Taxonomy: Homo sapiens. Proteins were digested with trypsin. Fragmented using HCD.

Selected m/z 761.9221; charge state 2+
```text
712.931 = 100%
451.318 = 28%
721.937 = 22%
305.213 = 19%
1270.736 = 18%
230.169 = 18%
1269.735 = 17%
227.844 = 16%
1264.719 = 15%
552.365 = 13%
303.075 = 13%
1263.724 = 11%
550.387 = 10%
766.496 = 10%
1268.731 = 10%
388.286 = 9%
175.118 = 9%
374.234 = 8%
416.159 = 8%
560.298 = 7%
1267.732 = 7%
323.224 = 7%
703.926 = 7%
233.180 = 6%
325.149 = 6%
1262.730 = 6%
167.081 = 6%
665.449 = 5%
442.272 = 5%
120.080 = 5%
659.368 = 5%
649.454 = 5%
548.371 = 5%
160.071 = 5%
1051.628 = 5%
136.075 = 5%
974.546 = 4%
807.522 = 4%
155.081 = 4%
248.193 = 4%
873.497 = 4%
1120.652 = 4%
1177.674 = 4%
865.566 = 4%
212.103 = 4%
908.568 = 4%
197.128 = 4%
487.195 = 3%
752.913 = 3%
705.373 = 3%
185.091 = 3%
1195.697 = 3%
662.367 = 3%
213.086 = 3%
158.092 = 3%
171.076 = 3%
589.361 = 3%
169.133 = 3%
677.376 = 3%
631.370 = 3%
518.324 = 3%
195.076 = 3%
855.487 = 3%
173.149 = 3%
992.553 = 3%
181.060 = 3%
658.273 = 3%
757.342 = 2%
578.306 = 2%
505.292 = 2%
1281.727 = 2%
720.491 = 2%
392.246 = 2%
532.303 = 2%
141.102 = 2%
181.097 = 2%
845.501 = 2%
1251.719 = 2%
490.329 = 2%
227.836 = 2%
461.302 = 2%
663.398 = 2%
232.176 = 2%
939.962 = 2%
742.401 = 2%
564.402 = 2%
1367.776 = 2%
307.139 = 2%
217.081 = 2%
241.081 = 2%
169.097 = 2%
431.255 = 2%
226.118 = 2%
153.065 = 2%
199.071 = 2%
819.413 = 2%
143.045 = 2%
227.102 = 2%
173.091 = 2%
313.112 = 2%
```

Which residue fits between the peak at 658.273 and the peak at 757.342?
The gap is 99.069, which matches valine (V), residue mass 99.068.

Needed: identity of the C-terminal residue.
Lysine, K.

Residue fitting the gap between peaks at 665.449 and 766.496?
The gap comes to 101.047. The residue that fits is threonine (T), residue mass 101.048.

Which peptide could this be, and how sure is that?
  (tmtpro)-S(ph)GEVTLTK(tmtpro) - 99%

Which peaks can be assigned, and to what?
712.931  p-H3PO4++
451.318  y1+
305.213  tag ion
552.365  y2+
766.496  y4+
560.298  b3-H3PO4+
665.449  y3+
659.368  b4-H3PO4+
1051.628  y7+
974.546  b7-H3PO4+
873.497  b6-H3PO4+
865.566  y5+
752.913  p-H2O++
658.273  b3+
757.342  b4+
431.255  b2-H3PO4+

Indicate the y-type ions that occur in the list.
y1, y2, y3, y4, y5 and y7.